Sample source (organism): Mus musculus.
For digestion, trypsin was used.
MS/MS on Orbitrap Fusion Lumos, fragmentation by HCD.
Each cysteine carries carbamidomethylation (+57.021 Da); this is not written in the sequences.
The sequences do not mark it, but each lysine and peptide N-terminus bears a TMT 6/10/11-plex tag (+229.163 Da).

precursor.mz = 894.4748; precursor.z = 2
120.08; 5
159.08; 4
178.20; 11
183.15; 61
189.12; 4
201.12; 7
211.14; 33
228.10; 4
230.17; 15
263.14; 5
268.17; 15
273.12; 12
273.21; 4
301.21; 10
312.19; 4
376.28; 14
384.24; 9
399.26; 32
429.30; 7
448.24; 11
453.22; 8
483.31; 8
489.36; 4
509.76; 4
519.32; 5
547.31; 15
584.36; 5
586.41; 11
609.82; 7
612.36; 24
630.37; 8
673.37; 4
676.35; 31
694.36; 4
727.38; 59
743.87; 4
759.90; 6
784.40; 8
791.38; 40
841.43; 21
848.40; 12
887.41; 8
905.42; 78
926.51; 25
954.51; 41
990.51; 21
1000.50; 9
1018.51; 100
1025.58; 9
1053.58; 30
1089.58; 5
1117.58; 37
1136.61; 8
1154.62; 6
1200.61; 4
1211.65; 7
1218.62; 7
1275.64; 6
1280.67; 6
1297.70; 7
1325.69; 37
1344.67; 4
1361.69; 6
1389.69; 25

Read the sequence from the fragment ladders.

Neutral precursor mass: 1786.935 Da, from m/z 894.4748 at charge 2+.

b series (read from the N-terminus; start 1.007, a proton):
b1 301.21: +300.20 = A with the terminal +229.16
b2 448.24: +147.03 = M(+15.99)
b3 547.31: +99.07 = V
b4 676.35: +129.04 = E
b5 791.38: +115.03 = maybe D
b6 848.40: +57.02 = G
b7 905.42: +57.02 = G
b8 1018.51: +113.09 = L/I
b9 1117.58: +99.07 = V
b10 1218.62: +101.04 = T
b11 1275.64: +57.02 = G
b12 1389.69: +114.05 = N
Gap from the last b ion to MH+ - H2O: 380.24 = a gap (residues unknown)

What the steps support is AM[Oxidation]VE[115.03 Da]GGLVTGN[380.24 Da]; they leave the rest open. Read L as L or I.

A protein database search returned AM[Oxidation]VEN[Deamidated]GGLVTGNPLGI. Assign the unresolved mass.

- N[Deamidated]: calculated 115.027, observed 115.03
- PLGI: calculated 380.242, observed 380.24
Total: 1786.934 Da calculated, 1786.935 Da from the precursor.

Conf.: 0.99
Assignments: y2+ = 189.12, y4+ = 399.26, b1+ = 301.21, b2+ = 448.24, b3+ = 547.31, b4+ = 676.35, b5+ = 791.38, b6+ = 848.40, b7+ = 905.42, b8+ = 1018.51, b9+ = 1117.58, b10+ = 1218.62, b11+ = 1275.64, b12+ = 1389.69, b2-CH4SO+ = 384.24, b3-CH4SO+ = 483.31, b4-CH4SO+ = 612.36, b5-CH4SO+ = 727.38, b6-CH4SO+ = 784.40, b7-CH4SO+ = 841.43, b7-H2O+ = 887.41, b8-CH4SO+ = 954.51, b8-H2O+ = 1000.50, b9-CH4SO+ = 1053.58, b10-CH4SO+ = 1154.62, b10-H2O+ = 1200.61, b11-CH4SO+ = 1211.65, b12-CH4SO+ = 1325.69, a1+ = 273.21, a3+ = 519.32, a8+ = 990.51, a9+ = 1089.58, a12+ = 1361.69, internal TG = 159.08, internal PL-CO = 183.15, internal VT = 201.12, internal PL = 211.14, internal PLG = 268.17, internal TGN = 273.12, intact tag = 230.17